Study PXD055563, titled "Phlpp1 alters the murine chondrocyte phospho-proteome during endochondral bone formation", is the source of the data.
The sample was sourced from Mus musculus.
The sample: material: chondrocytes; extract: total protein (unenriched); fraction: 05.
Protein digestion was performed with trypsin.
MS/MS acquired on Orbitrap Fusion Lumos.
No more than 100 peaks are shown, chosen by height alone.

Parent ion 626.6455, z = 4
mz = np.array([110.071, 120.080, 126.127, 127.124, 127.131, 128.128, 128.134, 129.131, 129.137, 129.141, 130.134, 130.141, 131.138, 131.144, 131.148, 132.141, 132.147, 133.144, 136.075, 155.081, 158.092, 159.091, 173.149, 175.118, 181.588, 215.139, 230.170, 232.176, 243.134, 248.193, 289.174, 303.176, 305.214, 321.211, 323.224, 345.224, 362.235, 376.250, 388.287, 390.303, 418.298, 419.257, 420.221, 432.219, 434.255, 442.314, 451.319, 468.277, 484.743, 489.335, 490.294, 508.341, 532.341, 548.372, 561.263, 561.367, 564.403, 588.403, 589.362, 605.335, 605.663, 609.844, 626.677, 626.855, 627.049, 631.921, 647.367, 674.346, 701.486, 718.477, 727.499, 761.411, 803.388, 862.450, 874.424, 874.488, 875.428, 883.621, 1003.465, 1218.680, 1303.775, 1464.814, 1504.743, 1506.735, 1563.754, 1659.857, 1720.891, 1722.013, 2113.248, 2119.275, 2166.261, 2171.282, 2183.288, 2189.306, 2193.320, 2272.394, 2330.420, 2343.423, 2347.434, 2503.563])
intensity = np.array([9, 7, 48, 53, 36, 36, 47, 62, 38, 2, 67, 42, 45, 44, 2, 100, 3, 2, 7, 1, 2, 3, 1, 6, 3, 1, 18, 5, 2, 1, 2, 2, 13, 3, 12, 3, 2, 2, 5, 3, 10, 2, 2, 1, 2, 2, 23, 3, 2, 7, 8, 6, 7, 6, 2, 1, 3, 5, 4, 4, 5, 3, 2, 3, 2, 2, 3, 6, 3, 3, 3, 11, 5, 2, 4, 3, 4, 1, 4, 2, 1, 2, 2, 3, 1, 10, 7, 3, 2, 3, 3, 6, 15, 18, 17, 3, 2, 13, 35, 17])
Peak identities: 451.319 (y1); 883.621 (y2); 442.314 (y2++); 418.298 (b1); 489.335 (b2); 588.403 (b3); 701.486 (b4); 631.921 (b6++); 390.303 (a1); 2503.563 (p); 305.214 (intact tag); 126.127 (reporter); 127.124 (reporter); 127.131 (reporter); 128.128 (reporter); 128.134 (reporter); 129.131 (reporter); 129.137 (reporter); 129.141 (reporter); 130.134 (reporter); 130.141 (reporter); 131.138 (reporter); 131.144 (reporter); 131.148 (reporter); 132.141 (reporter); 132.147 (reporter); 133.144 (reporter)
Suggested sequence: (tmtpro)-LAVLK(tmtpro)EENDK(tmtpro)K(tmtpro)
Estimated probability: 90%
Mods: a TMTpro tag on the N-terminus, a TMTpro tag on K5, a TMTpro tag on K10 and a TMTpro tag on K11
Precursor error: +0.1 ppm
Explained intensity: 66%
Cleavages seen: 7 of 10
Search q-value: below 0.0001
Source protein: Tyrosine-protein kinase BAZ1B (Baz1b, Q9Z277)
Residues: 782-792
Protein's organism: Mus musculus